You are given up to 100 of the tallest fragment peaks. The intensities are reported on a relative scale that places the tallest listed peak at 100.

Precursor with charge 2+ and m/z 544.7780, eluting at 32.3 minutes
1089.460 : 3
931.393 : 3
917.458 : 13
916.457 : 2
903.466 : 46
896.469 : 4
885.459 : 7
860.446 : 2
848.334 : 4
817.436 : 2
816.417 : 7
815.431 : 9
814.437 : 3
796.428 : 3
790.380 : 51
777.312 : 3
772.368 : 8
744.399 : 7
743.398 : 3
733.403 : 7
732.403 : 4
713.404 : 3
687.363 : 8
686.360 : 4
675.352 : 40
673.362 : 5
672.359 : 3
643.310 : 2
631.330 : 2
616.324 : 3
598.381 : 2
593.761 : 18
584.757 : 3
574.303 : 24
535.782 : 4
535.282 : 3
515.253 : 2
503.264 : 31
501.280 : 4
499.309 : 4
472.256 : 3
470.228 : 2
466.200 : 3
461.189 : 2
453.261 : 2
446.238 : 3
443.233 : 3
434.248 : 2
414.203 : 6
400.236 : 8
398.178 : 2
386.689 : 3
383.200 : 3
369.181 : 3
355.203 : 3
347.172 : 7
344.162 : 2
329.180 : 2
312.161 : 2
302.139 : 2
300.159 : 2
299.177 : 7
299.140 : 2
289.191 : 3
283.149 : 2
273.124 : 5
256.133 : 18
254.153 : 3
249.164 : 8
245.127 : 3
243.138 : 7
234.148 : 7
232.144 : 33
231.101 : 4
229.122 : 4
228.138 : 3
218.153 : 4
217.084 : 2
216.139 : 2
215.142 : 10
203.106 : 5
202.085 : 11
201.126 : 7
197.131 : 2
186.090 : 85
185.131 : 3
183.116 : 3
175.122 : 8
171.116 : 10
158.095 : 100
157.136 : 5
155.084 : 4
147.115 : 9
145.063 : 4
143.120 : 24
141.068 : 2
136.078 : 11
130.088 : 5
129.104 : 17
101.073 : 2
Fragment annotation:
y1 +R: 175.122
y2 +G: 232.144
y3 +D: 347.172
y4 +V: 446.238
y5 +G: 503.264
y6 +A: 574.303
y7 +T: 675.352
y8 +D: 790.380
y9 +L: 903.466
b2 +(cam)-GA: 186.090
b3 +L: 299.177
b4 +D: 414.203
b5 +T: 515.253
b7 +AG: 643.310
y8-H2O: 772.368
y8-H2O^2: 386.689
y9-H2O: 885.459
y9-H2O^2: 443.233
a2: 158.095
int. AL-CO: 157.136
int. AL: 185.131
int. LD-CO: 201.126
int. DT: 217.084
int. AGV: 228.138
int. LD: 229.122
int. ALD: 300.159
Best candidate: (cam)-GALDTAGVDGR (prob. 0.65)
Precursor neutral mass: 1087.541 Da

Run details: Sample details: material: bacterial cells; medium: meat simulation medium; time: exponential growth phase. Digestion: trypsin. Run on Q Exactive HF-X, fragmented with HCD.